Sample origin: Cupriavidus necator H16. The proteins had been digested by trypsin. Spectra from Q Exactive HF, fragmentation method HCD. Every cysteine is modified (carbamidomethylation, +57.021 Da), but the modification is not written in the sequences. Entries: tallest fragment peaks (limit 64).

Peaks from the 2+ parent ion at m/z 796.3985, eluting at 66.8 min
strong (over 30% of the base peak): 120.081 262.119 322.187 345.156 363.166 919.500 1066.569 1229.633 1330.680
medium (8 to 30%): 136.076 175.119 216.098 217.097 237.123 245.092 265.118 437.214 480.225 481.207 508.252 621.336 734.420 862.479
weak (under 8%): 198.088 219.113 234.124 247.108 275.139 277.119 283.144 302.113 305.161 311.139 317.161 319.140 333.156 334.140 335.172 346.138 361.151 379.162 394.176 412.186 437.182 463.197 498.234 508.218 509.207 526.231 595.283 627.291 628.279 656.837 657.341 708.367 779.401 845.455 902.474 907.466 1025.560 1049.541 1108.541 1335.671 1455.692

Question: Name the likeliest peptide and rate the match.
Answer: FNTYFGQLLADFR (confidence 99%)

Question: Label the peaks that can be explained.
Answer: 120.081 (imm. F) | 136.076 (imm. Y) | 175.119 (y1) | 198.088 (internal NT-18) | 216.098 (internal NT) | 234.124 (a2) | 237.123 (internal TY-28) | 245.092 (b2-17) | 247.108 (internal TY-18) | 262.119 (b2) | 265.118 (internal TY) | 283.144 (internal YF-28) | 305.161 (y2-17) | 311.139 (internal YF) | 322.187 (y2) | 333.156 (internal FGQ) | 334.140 (internal ADF) | 335.172 (a3) | 345.156 (b3-18) | 346.138 (b3-17) | 361.151 (internal NTY-18) | 363.166 (b3) | 379.162 (internal NTY) | 394.176 (internal TYF-18) | 412.186 (internal TYF) | 437.214 (y3) | 498.234 (a4) | 508.218 (b4-18) | 508.252 (y4) | 509.207 (b4-17) | 526.231 (b4) | 621.336 (y5) | 656.837 (y11-18^2+) | 657.341 (y11-18^2+ 13C) | 734.420 (y6) | 845.455 (y7-17) | 862.479 (y7) | 902.474 (y8-17) | 919.500 (y8) | 1049.541 (y9-17) | 1066.569 (y9) | 1229.633 (y10) | 1330.680 (y11)

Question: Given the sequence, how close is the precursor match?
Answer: Calculated m/z: 796.3988; error: -0.4 ppm.